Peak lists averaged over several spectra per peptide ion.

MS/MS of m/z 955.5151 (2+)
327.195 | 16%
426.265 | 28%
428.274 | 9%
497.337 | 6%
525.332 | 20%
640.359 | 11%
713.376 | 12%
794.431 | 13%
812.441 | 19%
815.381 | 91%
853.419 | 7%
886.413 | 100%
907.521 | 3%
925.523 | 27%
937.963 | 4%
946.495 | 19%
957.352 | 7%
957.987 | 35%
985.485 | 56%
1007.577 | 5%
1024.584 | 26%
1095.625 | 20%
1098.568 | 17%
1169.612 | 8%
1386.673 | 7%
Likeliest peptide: QVVVVDTALVAPSEETPR
Conf.: 0.99
Other contenders: -
Modifications: none; Explained intensity: 86%; Cleavages seen: 9 of 17
Marked peaks:
y7+: 815.381
y8+: 886.413
y9+: 985.485
y10+: 1098.568
y11+: 1169.612
b3+: 327.195
b4+: 426.265
b5+: 525.332
b6+: 640.359
b8+: 812.441
b9+: 925.523
b10+: 1024.584
b11+: 1095.625
b8-H2O+: 794.431
b9-H2O+: 907.521
b10-NH3+: 1007.577
a5+: 497.337
p-H2O++: 946.495

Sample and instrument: The sample is from Zea mays. The method of fragmentation was CID.